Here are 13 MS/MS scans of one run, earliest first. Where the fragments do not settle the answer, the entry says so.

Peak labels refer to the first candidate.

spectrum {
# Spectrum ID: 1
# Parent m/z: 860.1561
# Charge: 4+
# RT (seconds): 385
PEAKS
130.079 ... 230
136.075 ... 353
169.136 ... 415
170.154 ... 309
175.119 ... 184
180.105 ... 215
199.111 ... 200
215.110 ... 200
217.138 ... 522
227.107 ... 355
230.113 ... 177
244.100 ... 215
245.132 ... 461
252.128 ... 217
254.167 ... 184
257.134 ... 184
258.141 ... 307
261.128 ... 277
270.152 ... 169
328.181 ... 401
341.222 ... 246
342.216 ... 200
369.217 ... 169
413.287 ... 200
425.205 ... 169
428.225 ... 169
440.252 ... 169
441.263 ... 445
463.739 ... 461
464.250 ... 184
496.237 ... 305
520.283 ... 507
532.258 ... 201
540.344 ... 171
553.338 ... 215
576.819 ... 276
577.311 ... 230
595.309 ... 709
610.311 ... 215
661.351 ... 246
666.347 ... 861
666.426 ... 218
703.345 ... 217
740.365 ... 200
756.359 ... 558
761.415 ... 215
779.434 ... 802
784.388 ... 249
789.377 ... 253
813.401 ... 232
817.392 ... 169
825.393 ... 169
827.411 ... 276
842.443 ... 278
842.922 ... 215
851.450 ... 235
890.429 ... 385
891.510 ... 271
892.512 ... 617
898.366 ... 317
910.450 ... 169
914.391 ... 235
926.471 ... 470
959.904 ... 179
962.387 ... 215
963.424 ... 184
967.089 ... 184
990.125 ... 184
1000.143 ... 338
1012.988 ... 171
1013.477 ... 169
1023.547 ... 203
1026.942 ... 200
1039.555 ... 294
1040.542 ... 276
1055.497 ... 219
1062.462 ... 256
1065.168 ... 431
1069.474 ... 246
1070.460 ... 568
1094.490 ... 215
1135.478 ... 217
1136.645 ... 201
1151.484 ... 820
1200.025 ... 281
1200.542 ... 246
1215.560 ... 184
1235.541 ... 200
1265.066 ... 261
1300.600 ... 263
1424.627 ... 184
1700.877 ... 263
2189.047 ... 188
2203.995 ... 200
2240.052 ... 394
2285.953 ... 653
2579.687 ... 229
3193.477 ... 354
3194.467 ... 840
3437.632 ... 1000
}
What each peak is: 898.37: y15++, 2285.95: y19, 1200.03: y20++, 261.13: b2, 756.36: b7, 926.47: b9, 1039.56: b10, 258.14: y2-H2O, 703.35: y7-H3PO4, 817.39: y8-H3PO4, 1069.47: y10-H3PO4, 1094.49: y19-H3PO4++, 3193.48: b29-H3PO4, 136.08: immonium Y, 3194.47: b29-H3PO4 iso1
Proposed peptide: LM(ox)PEPTAVALLYAQQQQQLMHDNMGS(ph)GIEK - probable

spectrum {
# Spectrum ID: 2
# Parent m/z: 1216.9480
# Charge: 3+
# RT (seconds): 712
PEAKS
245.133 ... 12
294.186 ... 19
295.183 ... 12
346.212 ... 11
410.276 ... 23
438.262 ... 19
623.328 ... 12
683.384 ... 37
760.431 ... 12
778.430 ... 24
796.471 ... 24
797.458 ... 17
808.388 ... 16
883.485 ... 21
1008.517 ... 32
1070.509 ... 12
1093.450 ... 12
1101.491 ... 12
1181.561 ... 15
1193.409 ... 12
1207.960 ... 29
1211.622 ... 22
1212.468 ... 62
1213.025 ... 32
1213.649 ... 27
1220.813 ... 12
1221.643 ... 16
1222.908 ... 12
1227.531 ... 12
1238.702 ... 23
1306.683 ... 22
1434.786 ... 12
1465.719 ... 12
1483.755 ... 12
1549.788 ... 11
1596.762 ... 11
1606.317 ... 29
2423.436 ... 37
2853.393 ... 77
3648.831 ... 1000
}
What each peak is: 346.21: y4, 883.49: y9, 1238.70: y12, 1483.76: y27++, 1606.32: y30++, 683.38: b8, 796.47: b9, 1008.52: b11, 1306.68: b14, 1549.79: b16, 2853.39: b27, 1221.64: y12-NH3
Proposed peptide: APIGVGSTLPDGQLGWFDENDQLQQVSIHSLAAGK - probable
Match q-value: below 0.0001

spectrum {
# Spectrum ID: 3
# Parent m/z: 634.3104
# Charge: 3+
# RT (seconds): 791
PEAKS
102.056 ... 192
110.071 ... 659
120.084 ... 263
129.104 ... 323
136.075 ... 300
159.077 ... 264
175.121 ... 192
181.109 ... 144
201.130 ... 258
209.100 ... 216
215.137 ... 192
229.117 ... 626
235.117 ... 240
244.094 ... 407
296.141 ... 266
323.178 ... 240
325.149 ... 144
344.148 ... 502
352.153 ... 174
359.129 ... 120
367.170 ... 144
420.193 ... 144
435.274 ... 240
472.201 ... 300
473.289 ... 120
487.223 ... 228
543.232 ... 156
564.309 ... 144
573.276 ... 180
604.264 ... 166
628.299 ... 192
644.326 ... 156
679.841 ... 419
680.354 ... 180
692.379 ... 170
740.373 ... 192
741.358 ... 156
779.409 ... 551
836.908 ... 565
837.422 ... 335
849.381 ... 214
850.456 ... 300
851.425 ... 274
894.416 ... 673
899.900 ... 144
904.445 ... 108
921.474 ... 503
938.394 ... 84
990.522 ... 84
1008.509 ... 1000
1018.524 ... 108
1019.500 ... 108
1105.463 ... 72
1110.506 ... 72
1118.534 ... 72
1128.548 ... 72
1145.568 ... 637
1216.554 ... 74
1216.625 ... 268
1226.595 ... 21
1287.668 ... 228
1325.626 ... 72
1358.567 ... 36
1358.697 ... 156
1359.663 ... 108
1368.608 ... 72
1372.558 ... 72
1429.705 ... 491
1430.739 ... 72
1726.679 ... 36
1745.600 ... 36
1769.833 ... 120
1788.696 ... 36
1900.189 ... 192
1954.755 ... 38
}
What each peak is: 175.12: y1, 435.27: y3, 564.31: y4, 692.38: y5, 779.41: y6, 850.46: y7, 921.47: y8, 1008.51: y9, 1145.57: y10, 1216.63: y11, 1287.67: y12, 644.33: y12++, 1358.70: y13, 679.84: y13++, 1429.71: y14, 836.91: y16++, 894.42: y17++, 229.12: b2, 344.15: b3, 472.20: b4, 543.23: b5, 904.45: y8-NH3, 1128.55: y10-NH3, 1769.83: y17-H2O, 628.30: p-H2O+++, 159.08: internal SA, 244.09: internal DQ, 367.17: internal AAHS, 102.06: immonium E, 110.07: immonium H
Proposed peptide: LDDQAAAAHSAASQEIFR - confident
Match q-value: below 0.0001

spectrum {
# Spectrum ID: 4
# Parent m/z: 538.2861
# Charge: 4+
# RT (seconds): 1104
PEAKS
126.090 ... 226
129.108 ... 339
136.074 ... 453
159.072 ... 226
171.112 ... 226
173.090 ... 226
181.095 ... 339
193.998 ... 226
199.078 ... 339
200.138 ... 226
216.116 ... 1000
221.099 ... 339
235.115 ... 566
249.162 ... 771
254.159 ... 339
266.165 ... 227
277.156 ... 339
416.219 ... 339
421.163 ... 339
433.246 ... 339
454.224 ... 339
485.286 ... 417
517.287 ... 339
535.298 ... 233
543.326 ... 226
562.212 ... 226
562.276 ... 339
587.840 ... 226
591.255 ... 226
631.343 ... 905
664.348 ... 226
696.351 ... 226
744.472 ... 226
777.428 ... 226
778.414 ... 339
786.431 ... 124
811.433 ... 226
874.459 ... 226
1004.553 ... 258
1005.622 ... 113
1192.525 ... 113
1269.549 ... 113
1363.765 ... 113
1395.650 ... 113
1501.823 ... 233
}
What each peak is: 535.30: y5, 777.43: y8, 1004.55: y10, 587.84: y12++, 631.34: y13++, 277.16: b2, 433.25: b4, 562.28: b5, 874.46: y9-NH3, 249.16: a2, 136.07: immonium Y
Proposed peptide: LYGVEPTESAVLNGGKPGPHK - probable
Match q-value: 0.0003

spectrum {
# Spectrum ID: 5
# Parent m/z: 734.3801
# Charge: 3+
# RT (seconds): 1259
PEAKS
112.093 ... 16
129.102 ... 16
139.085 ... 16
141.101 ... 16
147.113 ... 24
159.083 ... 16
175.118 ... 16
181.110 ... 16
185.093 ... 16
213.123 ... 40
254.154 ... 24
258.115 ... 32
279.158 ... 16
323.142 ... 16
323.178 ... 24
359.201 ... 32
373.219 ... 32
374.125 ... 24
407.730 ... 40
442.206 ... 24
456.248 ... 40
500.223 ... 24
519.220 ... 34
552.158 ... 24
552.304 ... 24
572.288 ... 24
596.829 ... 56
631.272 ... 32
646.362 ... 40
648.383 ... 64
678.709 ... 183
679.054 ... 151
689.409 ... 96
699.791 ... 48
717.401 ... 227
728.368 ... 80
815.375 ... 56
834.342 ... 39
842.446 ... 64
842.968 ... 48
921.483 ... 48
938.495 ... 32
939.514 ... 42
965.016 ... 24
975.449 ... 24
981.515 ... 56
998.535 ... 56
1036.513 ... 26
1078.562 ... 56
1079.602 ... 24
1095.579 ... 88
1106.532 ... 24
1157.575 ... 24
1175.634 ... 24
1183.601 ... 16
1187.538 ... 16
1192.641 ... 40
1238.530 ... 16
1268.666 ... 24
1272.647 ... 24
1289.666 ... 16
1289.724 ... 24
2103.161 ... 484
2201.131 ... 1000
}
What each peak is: 175.12: y1, 279.16: y4++, 998.54: y9, 1095.58: y10, 1192.64: y11, 596.83: y11++, 1289.67: y12, 842.45: y16++, 646.36: y18+++, 678.71: y19+++, 815.38: b7, 1106.53: b10, 981.52: y9-NH3, 1078.56: y10-NH3, 1272.65: y12-NH3, 717.40: b7-H3PO4, 359.20: b7-H3PO4++, 407.73: b8-H3PO4++, 456.25: b9-H3PO4++, 965.02: b19-H3PO4++, 728.37: p-H2O+++, 648.38: internal PPRPSL
Proposed peptide: S(ph)PPRPSLPPPPPIGSSRPER - likely; else SPPRPS(ph)LPPPPPIGSSRPER - unlikely
Same sequence; the site is what is uncertain.

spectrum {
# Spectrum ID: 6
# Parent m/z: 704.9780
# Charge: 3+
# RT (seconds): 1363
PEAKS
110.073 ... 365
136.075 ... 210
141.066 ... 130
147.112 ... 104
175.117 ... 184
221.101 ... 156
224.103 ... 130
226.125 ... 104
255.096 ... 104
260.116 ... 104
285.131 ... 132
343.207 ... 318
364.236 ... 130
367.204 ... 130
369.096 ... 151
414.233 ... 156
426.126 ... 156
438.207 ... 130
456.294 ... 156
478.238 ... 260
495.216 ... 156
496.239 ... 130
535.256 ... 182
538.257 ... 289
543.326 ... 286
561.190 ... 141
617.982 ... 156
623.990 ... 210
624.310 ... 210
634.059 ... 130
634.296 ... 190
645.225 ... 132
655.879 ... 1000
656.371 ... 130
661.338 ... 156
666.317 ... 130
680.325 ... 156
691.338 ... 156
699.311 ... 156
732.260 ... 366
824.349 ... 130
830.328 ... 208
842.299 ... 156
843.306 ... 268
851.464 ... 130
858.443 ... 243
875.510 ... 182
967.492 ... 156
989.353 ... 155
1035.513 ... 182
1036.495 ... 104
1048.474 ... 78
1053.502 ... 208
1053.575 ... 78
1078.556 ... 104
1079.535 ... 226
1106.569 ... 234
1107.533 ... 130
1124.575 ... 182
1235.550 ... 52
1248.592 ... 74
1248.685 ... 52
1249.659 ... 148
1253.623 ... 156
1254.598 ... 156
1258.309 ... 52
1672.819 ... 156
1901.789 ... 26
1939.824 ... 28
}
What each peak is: 147.11: y1, 478.24: y4, 645.23: y5, 732.26: y6, 989.35: y8, 538.26: b5, 851.46: b8, 1053.50: b10, 1124.58: b11, 1253.62: b12, 691.34: b13++, 414.23: y4-CH4SO, 634.30: y6-H3PO4, 842.30: y7-H2O, 843.31: y7-NH3, 141.07: b2-H2O, 1035.51: b10-H2O, 1106.57: b11-H2O, 699.31: p-NH3+++, 364.24: internal LHI, 110.07: immonium H
Proposed peptide: ASELHISLDSAEQSS(ph)PSM(ox)K - likely; else ASELHISLDSAEQSSPS(ph)M(ox)K - unlikely
Same sequence; the site is what is uncertain.

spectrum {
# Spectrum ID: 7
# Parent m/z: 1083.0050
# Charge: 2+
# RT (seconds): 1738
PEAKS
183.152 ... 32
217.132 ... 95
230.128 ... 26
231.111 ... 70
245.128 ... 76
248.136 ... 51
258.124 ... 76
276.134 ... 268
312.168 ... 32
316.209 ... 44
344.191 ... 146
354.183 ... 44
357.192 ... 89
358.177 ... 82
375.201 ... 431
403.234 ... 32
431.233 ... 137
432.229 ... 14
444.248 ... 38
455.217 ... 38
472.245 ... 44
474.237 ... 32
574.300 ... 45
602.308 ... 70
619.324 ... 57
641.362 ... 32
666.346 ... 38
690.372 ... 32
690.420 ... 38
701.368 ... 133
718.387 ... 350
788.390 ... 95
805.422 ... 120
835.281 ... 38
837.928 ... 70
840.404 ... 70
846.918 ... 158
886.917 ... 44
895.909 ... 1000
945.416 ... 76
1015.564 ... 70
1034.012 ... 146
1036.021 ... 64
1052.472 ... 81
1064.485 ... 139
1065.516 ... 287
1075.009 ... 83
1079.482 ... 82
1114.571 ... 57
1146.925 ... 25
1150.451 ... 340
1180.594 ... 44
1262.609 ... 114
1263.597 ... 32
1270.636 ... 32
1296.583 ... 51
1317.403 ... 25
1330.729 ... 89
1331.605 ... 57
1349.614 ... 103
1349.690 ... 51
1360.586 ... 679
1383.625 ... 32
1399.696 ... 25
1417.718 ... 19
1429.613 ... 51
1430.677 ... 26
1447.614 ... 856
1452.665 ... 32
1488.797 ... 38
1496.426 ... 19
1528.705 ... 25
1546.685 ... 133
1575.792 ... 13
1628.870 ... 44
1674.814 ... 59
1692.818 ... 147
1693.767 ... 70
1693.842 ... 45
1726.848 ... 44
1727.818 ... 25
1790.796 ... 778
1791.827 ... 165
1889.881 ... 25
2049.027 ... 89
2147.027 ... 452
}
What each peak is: 835.28: y7, 1150.45: y10, 1360.59: y12, 1447.61: y13, 1546.69: y14, 1693.77: y15, 1790.80: y16, 895.91: y16++, 276.13: b2, 375.20: b3, 619.32: b5, 718.39: b6, 805.42: b7, 1015.56: b9, 1330.73: b12, 1488.80: b14, 1575.79: b15, 1889.88: b17, 1052.47: y10-H3PO4, 1262.61: y12-H3PO4, 1296.58: y12-CH4SO, 1349.61: y13-H3PO4, 1383.63: y13-CH4SO, 1429.61: y13-H2O, 1528.71: y14-H2O, 1692.82: y16-H3PO4, 846.92: y16-H3PO4++, 886.92: y16-H2O++, 258.12: b2-H2O, 357.19: b3-H2O, 358.18: b3-NH3, 602.31: b5-NH3, 701.37: b6-NH3, 788.39: b7-NH3, 248.14: a2, 1034.01: p-H3PO4++, 217.13: internal PF-CO, 245.13: internal PF, 474.24: internal PFASA, 641.36: internal PFVSPL
Proposed peptide: QFVPFVSPLPFASASS(ph)M(ox)EK - likely; else QFVPFVSPLPFASAS(ph)SM(ox)EK - unlikely
Same sequence; the site is what is uncertain.

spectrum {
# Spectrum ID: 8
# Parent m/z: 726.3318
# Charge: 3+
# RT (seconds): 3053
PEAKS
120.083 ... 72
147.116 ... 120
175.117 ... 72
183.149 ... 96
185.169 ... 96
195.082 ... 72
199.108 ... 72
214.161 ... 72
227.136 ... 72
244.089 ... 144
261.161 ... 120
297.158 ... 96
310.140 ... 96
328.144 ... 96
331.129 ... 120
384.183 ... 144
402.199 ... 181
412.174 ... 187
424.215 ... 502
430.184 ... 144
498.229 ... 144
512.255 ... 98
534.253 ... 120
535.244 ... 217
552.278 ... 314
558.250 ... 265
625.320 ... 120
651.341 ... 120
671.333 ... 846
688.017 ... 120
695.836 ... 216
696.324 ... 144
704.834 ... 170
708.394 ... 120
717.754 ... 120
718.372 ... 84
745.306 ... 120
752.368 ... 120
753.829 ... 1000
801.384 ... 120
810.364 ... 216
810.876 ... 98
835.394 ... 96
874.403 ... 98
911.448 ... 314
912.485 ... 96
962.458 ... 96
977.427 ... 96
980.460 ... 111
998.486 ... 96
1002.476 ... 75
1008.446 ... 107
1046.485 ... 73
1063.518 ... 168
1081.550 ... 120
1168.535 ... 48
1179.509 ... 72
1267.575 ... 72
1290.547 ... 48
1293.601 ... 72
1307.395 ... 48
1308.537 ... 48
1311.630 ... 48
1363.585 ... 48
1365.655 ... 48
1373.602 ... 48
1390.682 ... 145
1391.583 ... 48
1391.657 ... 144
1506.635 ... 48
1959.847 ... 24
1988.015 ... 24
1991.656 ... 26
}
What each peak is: 424.22: y3, 552.28: y4, 651.34: y5, 911.45: y7, 1179.51: y9, 1308.54: y10, 1506.64: y12, 753.83: y12++, 810.36: y13++, 874.40: y14++, 244.09: b3, 331.13: b4, 558.25: b6, 671.33: b7, 998.49: b10, 1363.59: b13, 535.24: y4-NH3, 1081.55: y9-H3PO4, 1290.55: y10-H2O, 1311.63: y11-H3PO4, 1391.58: y11-H2O, 704.83: y12-H3PO4++, 745.31: y12-NH3++, 980.46: b10-H2O, 1168.54: b12-H3PO4, 199.11: internal PT
Proposed peptide: AGDSVQLPTETS(ph)PYVQYNK - possible; else AGDSVQLPTET(ph)SPYVQYNK - possible
Same sequence; the site is what is uncertain.

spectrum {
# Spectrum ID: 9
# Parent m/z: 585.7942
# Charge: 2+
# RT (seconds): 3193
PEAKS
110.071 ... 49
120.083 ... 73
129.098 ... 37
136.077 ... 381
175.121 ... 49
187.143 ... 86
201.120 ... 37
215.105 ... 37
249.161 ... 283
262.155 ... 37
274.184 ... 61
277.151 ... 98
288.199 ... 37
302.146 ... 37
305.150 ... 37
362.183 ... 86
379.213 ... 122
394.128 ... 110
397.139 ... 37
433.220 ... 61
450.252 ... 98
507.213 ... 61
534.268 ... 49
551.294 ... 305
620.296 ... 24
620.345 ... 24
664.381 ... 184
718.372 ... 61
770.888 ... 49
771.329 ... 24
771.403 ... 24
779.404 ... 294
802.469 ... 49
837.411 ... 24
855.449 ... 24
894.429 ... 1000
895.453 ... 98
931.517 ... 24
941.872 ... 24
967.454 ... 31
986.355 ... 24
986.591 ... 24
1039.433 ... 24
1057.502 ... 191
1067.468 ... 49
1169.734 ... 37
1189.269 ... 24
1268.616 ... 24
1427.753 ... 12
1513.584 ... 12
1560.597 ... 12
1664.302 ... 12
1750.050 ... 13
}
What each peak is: 175.12: y1, 379.21: y3, 450.25: y4, 551.29: y5, 664.38: y6, 779.40: y7, 894.43: y8, 1057.50: y9, 277.15: b2, 507.21: b4, 620.30: b5, 362.18: y3-NH3, 433.22: y4-NH3, 534.27: y5-NH3, 249.16: a2, 394.13: internal YDD, 120.08: immonium F, 136.08: immonium Y
Proposed peptide: LYDDLTAGFR - confident
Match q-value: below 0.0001

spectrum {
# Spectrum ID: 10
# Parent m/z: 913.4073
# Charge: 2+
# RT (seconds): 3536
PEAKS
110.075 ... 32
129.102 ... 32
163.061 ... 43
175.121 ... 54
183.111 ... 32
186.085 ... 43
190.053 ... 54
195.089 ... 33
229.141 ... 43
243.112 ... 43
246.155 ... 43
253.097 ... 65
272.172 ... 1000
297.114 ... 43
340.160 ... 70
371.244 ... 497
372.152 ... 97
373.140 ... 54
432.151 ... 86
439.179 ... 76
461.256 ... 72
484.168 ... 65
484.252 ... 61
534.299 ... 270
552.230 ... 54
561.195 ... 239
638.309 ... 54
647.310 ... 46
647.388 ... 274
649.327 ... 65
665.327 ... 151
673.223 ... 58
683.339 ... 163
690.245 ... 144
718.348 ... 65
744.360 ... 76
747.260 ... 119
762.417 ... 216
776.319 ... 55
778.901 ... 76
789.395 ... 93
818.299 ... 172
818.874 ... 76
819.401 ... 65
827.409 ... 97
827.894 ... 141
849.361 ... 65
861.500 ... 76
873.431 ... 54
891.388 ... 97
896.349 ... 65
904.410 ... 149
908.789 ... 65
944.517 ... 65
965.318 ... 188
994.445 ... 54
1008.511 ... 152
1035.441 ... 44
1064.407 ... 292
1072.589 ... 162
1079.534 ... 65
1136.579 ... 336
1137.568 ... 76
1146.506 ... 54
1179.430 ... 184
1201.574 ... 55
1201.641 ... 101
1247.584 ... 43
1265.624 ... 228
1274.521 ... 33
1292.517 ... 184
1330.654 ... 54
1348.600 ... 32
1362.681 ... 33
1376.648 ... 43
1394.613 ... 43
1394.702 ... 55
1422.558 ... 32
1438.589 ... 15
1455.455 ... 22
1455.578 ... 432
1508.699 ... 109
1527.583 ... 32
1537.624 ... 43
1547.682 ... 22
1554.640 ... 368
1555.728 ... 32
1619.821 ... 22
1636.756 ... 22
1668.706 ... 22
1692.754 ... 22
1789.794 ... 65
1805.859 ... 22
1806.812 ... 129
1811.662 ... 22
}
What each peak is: 175.12: y1, 272.17: y2, 371.24: y3, 534.30: y4, 647.39: y5, 762.42: y6, 861.50: y7, 1008.51: y8, 1136.58: y10, 1265.62: y11, 1508.70: y13, 1636.76: y14, 818.87: y14++, 190.05: b1, 432.15: b3, 561.20: b4, 690.25: b5, 747.26: b6, 818.30: b7, 965.32: b8, 1064.41: b9, 1179.43: b10, 1292.52: b11, 1455.58: b12, 1554.64: b13, 944.52: y8-CH4SO, 1376.65: y12-H2O, 673.22: b5-NH3, 1274.52: b11-H2O, 1537.62: b13-NH3, 904.41: p-H2O++, 372.15: internal QNE
Proposed peptide: (ac)-M(ox)QNEEGAM(ox)VDLYVPR - confident
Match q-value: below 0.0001

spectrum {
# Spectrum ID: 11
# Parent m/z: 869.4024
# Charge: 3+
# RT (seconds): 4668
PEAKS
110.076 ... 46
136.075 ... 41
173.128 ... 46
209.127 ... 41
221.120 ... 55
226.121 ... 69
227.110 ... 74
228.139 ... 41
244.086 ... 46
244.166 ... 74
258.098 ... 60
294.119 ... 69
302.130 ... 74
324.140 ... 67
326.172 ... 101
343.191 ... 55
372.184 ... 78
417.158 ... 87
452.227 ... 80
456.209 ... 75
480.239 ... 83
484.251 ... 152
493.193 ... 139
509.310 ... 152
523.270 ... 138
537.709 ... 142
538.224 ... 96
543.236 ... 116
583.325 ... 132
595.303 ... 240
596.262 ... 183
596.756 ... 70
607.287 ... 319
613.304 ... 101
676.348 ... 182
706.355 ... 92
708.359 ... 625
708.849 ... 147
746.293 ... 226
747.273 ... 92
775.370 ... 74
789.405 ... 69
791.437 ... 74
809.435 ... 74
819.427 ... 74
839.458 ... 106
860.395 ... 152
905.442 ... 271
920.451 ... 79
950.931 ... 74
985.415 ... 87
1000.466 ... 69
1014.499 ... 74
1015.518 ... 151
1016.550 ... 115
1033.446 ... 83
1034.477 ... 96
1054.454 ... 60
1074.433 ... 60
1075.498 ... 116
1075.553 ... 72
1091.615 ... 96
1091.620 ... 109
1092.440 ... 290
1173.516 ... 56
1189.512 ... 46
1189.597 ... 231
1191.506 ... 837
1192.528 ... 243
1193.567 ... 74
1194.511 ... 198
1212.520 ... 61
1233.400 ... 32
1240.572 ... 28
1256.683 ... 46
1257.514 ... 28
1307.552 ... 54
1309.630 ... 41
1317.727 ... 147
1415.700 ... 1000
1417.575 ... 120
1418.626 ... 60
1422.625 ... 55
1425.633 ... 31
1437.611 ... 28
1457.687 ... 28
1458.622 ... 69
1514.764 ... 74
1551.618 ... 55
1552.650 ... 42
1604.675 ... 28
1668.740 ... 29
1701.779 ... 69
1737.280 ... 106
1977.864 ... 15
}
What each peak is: 244.17: y2, 607.29: y5, 706.36: y6, 819.43: y7, 1189.60: y10, 595.30: y10++, 1415.70: y12, 708.36: y12++, 1514.76: y13, 746.29: b7, 417.16: b8++, 1092.44: b11, 1191.51: b12, 596.26: b12++, 1417.58: b14, 950.93: b18++, 1000.47: b19++, 509.31: y5-H3PO4, 1091.62: y10-H3PO4, 1317.73: y12-H3PO4, 1074.43: b11-H2O, 537.71: b11-H2O++, 1173.52: b12-H2O, 708.85: b15-H3PO4++, 326.17: internal VPE, 583.33: internal PC(cam)LIV
Proposed peptide: HVSSS(ph)PASTSAVPEPC(cam)LIVPVS(ph)PK - possible; else HVSS(ph)SPASTSAVPEPC(cam)LIVPVS(ph)PK - unlikely; else HVS(ph)SSPASTSAVPEPC(cam)LIVPVS(ph)PK - unlikely
Same sequence; the site is what is uncertain.

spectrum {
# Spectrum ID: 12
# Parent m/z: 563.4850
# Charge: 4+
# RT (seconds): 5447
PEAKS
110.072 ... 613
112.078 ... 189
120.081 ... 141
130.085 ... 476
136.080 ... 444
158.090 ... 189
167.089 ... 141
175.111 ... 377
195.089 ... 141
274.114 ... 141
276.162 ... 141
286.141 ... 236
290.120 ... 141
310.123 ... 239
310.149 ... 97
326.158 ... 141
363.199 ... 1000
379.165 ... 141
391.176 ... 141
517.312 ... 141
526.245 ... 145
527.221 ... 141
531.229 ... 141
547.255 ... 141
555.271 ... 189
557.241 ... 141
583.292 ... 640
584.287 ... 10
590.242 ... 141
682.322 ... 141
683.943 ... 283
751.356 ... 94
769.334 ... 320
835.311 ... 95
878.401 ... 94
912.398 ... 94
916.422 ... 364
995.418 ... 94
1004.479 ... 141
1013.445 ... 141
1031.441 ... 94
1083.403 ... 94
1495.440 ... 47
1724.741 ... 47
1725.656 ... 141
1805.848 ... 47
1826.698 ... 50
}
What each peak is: 276.16: y2, 363.20: y3, 583.29: y5, 769.33: y7, 916.42: y8, 1083.40: y9, 1031.44: b10, 1725.66: b16, 158.09: y1-NH3, 286.14: b3-H2O, 912.40: b9-H2O, 1013.45: b10-H2O, 175.11: a2, 310.15: internal TAH, 110.07: immonium H, 120.08: immonium F
Proposed peptide: TTTAHGDVM(ox)THS(ph)FGEGYSTR - possible; else T(ph)TTAHGDVM(ox)THSFGEGYSTR - unlikely; else TT(ph)TAHGDVM(ox)THSFGEGYSTR - unlikely; else TTT(ph)AHGDVM(ox)THSFGEGYSTR - unlikely
Same sequence; the site is what is uncertain.

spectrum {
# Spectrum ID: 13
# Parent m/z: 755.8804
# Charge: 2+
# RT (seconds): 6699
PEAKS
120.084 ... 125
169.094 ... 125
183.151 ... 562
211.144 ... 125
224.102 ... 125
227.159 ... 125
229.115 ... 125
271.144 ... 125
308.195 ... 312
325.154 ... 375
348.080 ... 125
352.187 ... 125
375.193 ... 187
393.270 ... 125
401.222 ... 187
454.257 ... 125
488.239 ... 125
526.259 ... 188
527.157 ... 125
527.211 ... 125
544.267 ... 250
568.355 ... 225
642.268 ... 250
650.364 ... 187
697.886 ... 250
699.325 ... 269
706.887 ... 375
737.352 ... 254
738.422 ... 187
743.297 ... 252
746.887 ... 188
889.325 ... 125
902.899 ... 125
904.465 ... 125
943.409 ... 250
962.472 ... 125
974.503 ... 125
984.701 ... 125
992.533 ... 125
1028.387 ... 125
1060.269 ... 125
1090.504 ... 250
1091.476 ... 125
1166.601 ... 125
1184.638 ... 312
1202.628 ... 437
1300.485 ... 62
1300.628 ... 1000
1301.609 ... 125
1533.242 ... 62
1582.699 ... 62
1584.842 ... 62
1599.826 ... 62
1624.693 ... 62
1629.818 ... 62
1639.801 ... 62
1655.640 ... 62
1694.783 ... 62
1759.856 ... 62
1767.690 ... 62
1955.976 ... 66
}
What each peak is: 743.30: y7, 943.41: y9, 1300.63: y12, 211.14: b2, 308.20: b3, 568.36: b5, 544.27: y6-H3PO4, 1202.63: y12-H3PO4, 183.15: a2, 706.89: p-H3PO4++, 746.89: p-H2O++, 120.08: immonium F
Proposed peptide: LPPLFSLTPS(ph)SSGK - unlikely; else LPPLFSLTPSSS(ph)GK - unlikely; else LPPLFSLTPSS(ph)SGK - unlikely; else LPPLFSLT(ph)PSSSGK - unlikely
Same sequence; the site is what is uncertain.

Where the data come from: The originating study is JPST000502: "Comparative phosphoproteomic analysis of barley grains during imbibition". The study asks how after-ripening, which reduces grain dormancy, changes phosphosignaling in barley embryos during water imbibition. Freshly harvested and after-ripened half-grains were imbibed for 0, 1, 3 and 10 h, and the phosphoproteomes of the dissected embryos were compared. Embryos from imbibed half-grains were extracted in 8 M urea, digested with Lys-C and trypsin, and SDB-XC desalted. Phosphopeptides were enriched by HAMMOC titania tips and analysed by LC-MS/MS on a TripleTOF 5600. Sample details: organism: Hordeum vulgare; strain: Golden Promise; material: embryo; extract: phosphopeptide enrichment (HAMMOC, titania). Protease used: trypsin. Which instrument? TripleTOF 5600.